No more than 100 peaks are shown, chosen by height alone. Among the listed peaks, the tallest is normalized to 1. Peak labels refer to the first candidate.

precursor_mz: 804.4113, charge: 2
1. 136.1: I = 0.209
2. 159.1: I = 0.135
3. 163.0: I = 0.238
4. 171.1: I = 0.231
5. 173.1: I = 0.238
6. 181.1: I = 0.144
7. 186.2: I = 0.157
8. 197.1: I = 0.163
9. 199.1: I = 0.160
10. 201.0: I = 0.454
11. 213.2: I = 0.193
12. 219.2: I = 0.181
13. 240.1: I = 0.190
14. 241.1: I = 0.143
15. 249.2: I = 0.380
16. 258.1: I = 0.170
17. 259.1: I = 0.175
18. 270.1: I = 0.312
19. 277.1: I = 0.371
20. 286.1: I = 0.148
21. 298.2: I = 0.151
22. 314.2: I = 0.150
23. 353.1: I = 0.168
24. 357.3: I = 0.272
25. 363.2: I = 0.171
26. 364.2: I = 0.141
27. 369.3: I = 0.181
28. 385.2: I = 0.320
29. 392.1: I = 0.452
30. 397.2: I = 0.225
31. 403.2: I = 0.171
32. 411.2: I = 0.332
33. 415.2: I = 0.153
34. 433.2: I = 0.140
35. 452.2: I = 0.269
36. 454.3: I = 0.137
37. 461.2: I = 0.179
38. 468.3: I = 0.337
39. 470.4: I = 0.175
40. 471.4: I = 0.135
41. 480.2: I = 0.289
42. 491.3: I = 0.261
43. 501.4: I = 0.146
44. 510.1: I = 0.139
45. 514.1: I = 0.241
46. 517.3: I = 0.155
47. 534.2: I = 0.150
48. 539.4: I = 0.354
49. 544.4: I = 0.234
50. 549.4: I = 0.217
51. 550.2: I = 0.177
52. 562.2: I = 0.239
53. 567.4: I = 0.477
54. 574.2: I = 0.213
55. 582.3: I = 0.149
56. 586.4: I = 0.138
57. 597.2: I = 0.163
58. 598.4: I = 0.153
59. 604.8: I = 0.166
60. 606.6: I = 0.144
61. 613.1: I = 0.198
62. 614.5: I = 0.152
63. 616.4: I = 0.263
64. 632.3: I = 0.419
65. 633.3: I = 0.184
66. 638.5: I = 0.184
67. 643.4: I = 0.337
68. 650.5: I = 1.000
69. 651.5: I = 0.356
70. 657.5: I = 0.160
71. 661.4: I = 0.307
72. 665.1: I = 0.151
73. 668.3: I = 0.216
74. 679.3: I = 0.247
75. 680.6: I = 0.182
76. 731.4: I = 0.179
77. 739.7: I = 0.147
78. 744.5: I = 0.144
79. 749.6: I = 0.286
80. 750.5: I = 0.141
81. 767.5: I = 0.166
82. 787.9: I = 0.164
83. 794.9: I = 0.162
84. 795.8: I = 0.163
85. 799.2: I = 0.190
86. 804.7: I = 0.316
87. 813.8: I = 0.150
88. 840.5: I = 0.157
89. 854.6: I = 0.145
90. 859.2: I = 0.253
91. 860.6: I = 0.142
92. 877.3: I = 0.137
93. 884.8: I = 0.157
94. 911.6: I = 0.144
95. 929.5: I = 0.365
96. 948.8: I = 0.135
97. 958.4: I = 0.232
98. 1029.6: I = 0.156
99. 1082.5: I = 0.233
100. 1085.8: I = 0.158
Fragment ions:
163.0 → y2
363.2 → y4
632.3 → y7
731.4 → y8
929.5 → y10
277.1 → b2
392.1 → b3
679.3 → b6
877.3 → b8
259.1 → b2-H2O
461.2 → b4-H2O
562.2 → b5-H2O
661.4 → b6-H2O
958.4 → b9-H2O
249.2 → a2
633.3 → y7 isotope
Plausible peptides: {"FEDSTVPTVLGVTVSG": 0.90}
Modifications: none; Elemental formula: C71H114N16O26; Matched intensity: 20%; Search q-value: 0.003; Protein's organism: Ruminiclostridium cellulolyticum; Observed mass: 1606.808 Da

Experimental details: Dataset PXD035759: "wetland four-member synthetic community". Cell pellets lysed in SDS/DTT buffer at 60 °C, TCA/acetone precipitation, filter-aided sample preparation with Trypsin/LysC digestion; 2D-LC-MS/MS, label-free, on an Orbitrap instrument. The sample: organism: Ruminiclostridium cellulolyticum + Desulfovibrio vulgaris + Methanospirillum hungatei + Methanosaeta concilii; strain: H10 + Hildenborough + JF-1 + GP6; material: cells (quad-culture cell pellet); medium: modified VM medium with 10 g/L cellulose. Proteolytic enzyme: trypsin. Run on LTQ Orbitrap Elite, fragmented with HCD. The fragment scans are low resolution (about ±0.5 m/z).